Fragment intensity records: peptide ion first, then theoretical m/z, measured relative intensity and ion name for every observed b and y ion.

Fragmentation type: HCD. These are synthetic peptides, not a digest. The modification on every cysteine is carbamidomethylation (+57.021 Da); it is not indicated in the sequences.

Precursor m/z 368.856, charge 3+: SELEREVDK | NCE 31
147.113 -> 96 = y1, 217.082 -> 47 = b2, 262.140 -> 50 = y2, 323.680 -> 14 = y5(2+), 361.208 -> 12 = y3,
372.680 -> 4 = b6(2+), 388.201 -> 26 = y6(2+), 444.743 -> 100 = y7(2+), 490.251 -> 5 = y4, 509.264 -> 20 = y8(2+),
646.352 -> 17 = y5, 775.394 -> 23 = y6, 888.479 -> 4 = y7

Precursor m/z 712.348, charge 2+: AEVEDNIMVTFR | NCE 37
175.119 -> 24 = y1, 201.087 -> 100 = b2, 300.155 -> 13 = b3, 322.187 -> 11 = y2, 423.235 -> 38 = y3,
429.198 -> 2 = b4, 522.303 -> 30 = y4, 544.225 -> 2 = b5, 653.344 -> 84 = y5, 766.428 -> 26 = y6,
771.352 -> 1 = b7, 880.471 -> 45 = y7, 995.498 -> 57 = y8, 1124.541 -> 61 = y9, 1223.609 -> 25 = y10

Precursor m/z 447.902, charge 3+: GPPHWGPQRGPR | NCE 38
155.081 -> 38 = b2, 175.119 -> 20 = y1, 252.134 -> 3 = b3, 272.172 -> 6 = y2, 329.193 -> 10 = y3,
384.217 -> 15 = y7(2+), 477.257 -> 49 = y8(2+), 545.786 -> 44 = y9(2+), 594.313 -> 100 = y10(2+), 710.406 -> 2 = y6,
767.427 -> 9 = y7, 953.506 -> 10 = y8

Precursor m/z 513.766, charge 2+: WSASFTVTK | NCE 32
147.113 -> 18 = y1, 248.160 -> 44 = y2, 274.119 -> 16 = b2, 345.156 -> 1 = b3, 347.229 -> 21 = y3,
432.188 -> 1 = b4, 448.277 -> 25 = y4, 595.345 -> 17 = y5, 682.377 -> 52 = y6, 753.414 -> 75 = y7,
840.446 -> 100 = y8

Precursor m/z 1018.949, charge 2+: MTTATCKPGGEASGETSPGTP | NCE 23
116.071 -> 5 = y1, 217.118 -> 8 = y2, 233.095 -> 2 = b2, 274.140 -> 3 = y3, 334.143 -> 1 = b3,
371.193 -> 100 = y4, 405.180 -> 3 = b4, 458.225 -> 15 = y5, 506.228 -> 5 = b5, 559.272 -> 3 = y6,
666.259 -> 5 = b6, 739.816 -> 5 = b15(2+), 745.336 -> 3 = y8, 790.340 -> 6 = b16(2+), 794.354 -> 15 = b7,
816.862 -> 1 = y17(2+), 832.368 -> 2 = y9, 833.856 -> 11 = b17(2+), 852.381 -> 2 = y18(2+), 882.382 -> 2 = b18(2+),
891.406 -> 1 = b8, 902.905 -> 2 = y19(2+), 903.405 -> 2 = y10, 910.893 -> 9 = b19(2+), 948.428 -> 2 = b9,
953.428 -> 1 = y20(2+), 961.417 -> 72 = b20(2+), 1005.449 -> 1 = b10, 1032.448 -> 1 = y11, 1089.469 -> 1 = y12,
1134.492 -> 6 = b11, 1205.529 -> 7 = b12, 1243.544 -> 13 = y14, 1292.561 -> 8 = b13, 1349.582 -> 3 = b14,
1371.639 -> 3 = y15, 1478.625 -> 13 = b15, 1531.669 -> 4 = y16, 1579.673 -> 20 = b16, 1632.717 -> 4 = y17,
1666.705 -> 77 = b17, 1703.754 -> 1 = y18, 1820.779 -> 2 = b19, 1921.827 -> 1 = b20

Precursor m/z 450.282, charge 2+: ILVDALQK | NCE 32
147.113 -> 4 = y1, 227.175 -> 40 = b2, 275.171 -> 28 = y2, 326.244 -> 1 = b3, 337.198 -> 1 = y6(2+),
388.255 -> 12 = y3, 393.740 -> 1 = y7(2+), 441.271 -> 1 = b4, 459.293 -> 31 = y4, 512.308 -> 4 = b5,
574.320 -> 36 = y5, 673.388 -> 100 = y6, 786.472 -> 38 = y7

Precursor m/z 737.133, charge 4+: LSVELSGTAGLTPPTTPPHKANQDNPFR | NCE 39
175.119 -> 52 = y1, 201.123 -> 23 = b2, 210.124 -> 4 = y3(2+), 419.240 -> 17 = y3, 429.234 -> 14 = b4,
533.283 -> 66 = y4, 545.275 -> 11 = y9(2+), 606.308 -> 13 = y16(3+), 613.805 -> 25 = y10(2+), 648.310 -> 9 = y5,
662.331 -> 24 = y11(2+), 710.858 -> 100 = y12(2+), 761.381 -> 9 = y13(2+), 776.369 -> 7 = y6, 811.905 -> 6 = y14(2+),
860.432 -> 34 = y15(2+), 890.411 -> 20 = y7, 908.958 -> 42 = y16(2+), 915.478 -> 7 = b10, 961.449 -> 40 = y8,
1089.544 -> 23 = y9, 1226.603 -> 9 = y10, 1323.655 -> 22 = y11, 1323.667 -> 22 = y25(2+), 1420.708 -> 26 = y12

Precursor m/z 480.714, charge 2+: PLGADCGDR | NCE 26
175.119 -> 14 = y1, 211.144 -> 24 = b2, 268.166 -> 9 = b3, 339.203 -> 6 = b4, 432.187 -> 4 = y8(2+),
454.230 -> 7 = b5, 507.198 -> 19 = y4, 622.225 -> 18 = y5, 693.262 -> 8 = y6, 750.284 -> 100 = y7,
863.368 -> 37 = y8

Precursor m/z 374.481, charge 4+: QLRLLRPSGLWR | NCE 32
175.119 -> 49 = y1, 358.198 -> 5 = y6(2+), 361.198 -> 100 = y2, 418.591 -> 7 = y10(3+), 436.248 -> 11 = y7(2+),
456.286 -> 22 = y11(3+), 474.282 -> 19 = y3, 492.791 -> 10 = y8(2+), 511.317 -> 5 = b9(2+), 531.304 -> 12 = y4,
549.333 -> 15 = y9(2+), 567.859 -> 2 = b10(2+), 618.336 -> 12 = y5, 624.419 -> 7 = b5, 715.389 -> 23 = y6

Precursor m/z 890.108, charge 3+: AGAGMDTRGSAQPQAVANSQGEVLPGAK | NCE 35
129.066 -> 6 = b2, 147.113 -> 5 = y1, 200.103 -> 6 = b3, 218.150 -> 7 = y2, 257.124 -> 2 = b4,
275.171 -> 11 = y3, 372.224 -> 100 = y4, 388.165 -> 2 = b5, 452.701 -> 1 = b10(2+), 485.308 -> 15 = y5,
488.219 -> 3 = b11(2+), 503.192 -> 1 = b6, 552.249 -> 6 = b12(2+), 584.377 -> 6 = y6, 600.775 -> 4 = b13(2+),
664.804 -> 2 = b14(2+), 700.323 -> 5 = b15(2+), 713.419 -> 2 = y7, 760.341 -> 3 = b8, 770.441 -> 9 = y8,
785.376 -> 1 = b17(2+), 817.362 -> 1 = b9, 898.499 -> 4 = y9, 904.394 -> 9 = b10, 975.431 -> 15 = b11,
985.531 -> 5 = y10, 1099.574 -> 4 = y11, 1103.490 -> 61 = b12, 1170.611 -> 6 = y12, 1269.680 -> 2 = y13,
1328.601 -> 3 = b14, 1340.717 -> 2 = y14, 1399.638 -> 3 = b15, 1498.707 -> 2 = b16